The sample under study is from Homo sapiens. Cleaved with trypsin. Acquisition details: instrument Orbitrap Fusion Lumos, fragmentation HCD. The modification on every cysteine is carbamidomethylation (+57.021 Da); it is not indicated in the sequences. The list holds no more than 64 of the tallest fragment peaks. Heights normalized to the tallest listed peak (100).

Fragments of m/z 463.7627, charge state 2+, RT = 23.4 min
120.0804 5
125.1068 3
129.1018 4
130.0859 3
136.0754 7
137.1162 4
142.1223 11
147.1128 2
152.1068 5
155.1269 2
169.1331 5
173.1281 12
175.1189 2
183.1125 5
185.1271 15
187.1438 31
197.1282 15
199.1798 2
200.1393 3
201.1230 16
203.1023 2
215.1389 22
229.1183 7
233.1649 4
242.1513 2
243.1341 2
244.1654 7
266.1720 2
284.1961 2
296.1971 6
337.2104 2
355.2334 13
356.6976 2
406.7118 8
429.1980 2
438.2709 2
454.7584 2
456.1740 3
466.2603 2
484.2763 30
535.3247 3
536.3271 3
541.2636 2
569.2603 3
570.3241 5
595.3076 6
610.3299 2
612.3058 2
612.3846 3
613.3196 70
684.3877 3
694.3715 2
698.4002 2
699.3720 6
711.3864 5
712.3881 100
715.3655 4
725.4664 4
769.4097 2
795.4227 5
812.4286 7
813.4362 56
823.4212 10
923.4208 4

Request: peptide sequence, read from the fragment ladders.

The precursor sits at m/z 463.7627 with charge 2+, so the neutral mass is 925.511 Da.

Reading the y ions from the C-terminus, with water plus a proton (19.018) as the start:
y1 185.1271: +166.1093 = R(+10.01)
y2 284.1961: +99.0690 = V
y3 355.2334: +71.0373 = A
y4 484.2763: +129.0429 = E
y5 613.3196: +129.0433 = E
y6 712.3881: +99.0685 = V
y7 813.4362: +101.0481 = T
MH+ exceeds the last y ion by 113.08, corresponding to L/I

The peptide comes out as LTVEEAVR[Label:13C(6)15N(4)], calculated mass 925.511 Da. Note that the steps do not separate L from I.

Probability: 99%
Peak assignments:
- y6, 712.3881
- y5, 613.3196
- y7, 813.4362
- a2, 187.1438
- y4, 484.2763
- b2, 215.1389
- TV internal, 201.1230
- b2-H2O, 197.1282
- y1, 185.1271
- y3, 355.2334
- TV-CO internal, 173.1281
- VE internal, 229.1183
- y5-H2O, 595.3076
- b3-H2O, 296.1971
- y7-H2O, 795.4227
- TV-H2O internal, 183.1125
- y2, 284.1961
- y6-H2O, 694.3715
- y6^2, 356.6976
- VEEA internal, 429.1980
- precursor-H2O^2, 454.7584